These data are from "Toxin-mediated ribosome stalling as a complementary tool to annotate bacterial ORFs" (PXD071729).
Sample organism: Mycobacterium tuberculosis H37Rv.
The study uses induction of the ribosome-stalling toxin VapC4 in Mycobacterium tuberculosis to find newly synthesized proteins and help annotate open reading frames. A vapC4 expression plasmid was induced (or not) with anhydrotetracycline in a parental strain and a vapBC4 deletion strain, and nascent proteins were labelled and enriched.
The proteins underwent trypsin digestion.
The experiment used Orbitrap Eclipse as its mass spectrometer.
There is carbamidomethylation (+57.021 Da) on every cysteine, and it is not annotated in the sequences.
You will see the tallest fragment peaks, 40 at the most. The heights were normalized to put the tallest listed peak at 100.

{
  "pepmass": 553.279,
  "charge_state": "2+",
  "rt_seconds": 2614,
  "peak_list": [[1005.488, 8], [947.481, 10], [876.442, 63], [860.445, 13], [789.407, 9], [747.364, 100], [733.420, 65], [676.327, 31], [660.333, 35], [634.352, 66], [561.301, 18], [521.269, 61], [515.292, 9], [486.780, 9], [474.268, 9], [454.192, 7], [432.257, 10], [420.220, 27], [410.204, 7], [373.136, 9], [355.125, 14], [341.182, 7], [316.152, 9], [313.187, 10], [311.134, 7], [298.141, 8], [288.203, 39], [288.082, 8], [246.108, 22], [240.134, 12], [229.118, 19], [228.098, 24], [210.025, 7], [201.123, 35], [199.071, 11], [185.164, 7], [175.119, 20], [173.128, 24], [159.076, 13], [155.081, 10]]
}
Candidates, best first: {"TGSISGEADLR": 0.99}
Calculated monoisotopic mass: 1104.5411 Da; Intensity explained: 34%; Bonds covered: 7 of 10; From protein: Phenolphthiocerol/phthiocerol polyketide synthase subunit A (ppsA, P9WQE7); Observed mass: 1104.543 Da
Peak assignments: 747.364: y7, 288.203: y2, 660.333: y6, 228.098: b3-H2O, 246.108: b3, 175.119: y1, 860.445: y8, 159.076: b2, 947.481: y9, 474.268: y4, 373.136: int. GEAD, 341.182: b4-H2O
Probable co-eluting peptide: VESIDESVAR/2 at m/z 552.78, with 229.118: b2, 316.152: b3, 432.257: y4, 561.301: y5, 676.327: y6, 789.407: y7, 876.442: y8, 1005.488: y9